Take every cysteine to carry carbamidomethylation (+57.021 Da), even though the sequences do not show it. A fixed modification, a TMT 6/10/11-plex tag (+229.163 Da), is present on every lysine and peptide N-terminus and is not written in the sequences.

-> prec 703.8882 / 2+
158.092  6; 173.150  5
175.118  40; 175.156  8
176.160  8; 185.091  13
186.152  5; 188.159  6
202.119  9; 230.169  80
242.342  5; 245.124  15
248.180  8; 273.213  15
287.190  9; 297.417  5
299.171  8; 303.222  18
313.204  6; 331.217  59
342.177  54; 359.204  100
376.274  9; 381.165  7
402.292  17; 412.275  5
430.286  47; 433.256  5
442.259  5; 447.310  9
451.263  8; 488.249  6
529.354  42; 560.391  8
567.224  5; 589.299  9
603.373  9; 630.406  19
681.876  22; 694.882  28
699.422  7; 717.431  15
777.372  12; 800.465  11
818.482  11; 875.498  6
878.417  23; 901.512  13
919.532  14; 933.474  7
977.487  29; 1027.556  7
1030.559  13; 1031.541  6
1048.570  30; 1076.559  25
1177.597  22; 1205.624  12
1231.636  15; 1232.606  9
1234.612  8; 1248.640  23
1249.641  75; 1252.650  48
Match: TVVTSTTEPSR (secure)
Mods: only the fixed ones
Precursor mass error: +0.2 ppm
Explained intensity: 64%
Cleavages seen: 9 of 10
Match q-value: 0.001
Protein's organism: Mus musculus
Neutral mass: 1405.762 Da
Stretches of unproven order: P9-S10
Fragment ions:
158.092 → y1-NH3+
175.118 → y1+
185.091 → int PS
230.169 → intact tag
245.124 → y2-NH3+
303.222 → a1+
331.217 → b1+
342.177 → y3-NH3+
359.204 → y3+
402.292 → a2+
412.275 → b2-H2O+
430.286 → b2+
488.249 → y4+
529.354 → b3+
589.299 → y5+
630.406 → b4+
694.882 → parent-H2O++
699.422 → b5-H2O+
717.431 → b5+
777.372 → y7+
800.465 → b6-H2O+
818.482 → b6+
878.417 → y8+
901.512 → b7-H2O+
919.532 → b7+
977.487 → y9+
1030.559 → b8-H2O+
1048.570 → b8+
1076.559 → y10+

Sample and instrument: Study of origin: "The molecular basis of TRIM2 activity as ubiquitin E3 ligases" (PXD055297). Species listed for the study: Homo sapiens and Mus musculus. The peptides result from digestion with trypsin. Fragmentation: HCD.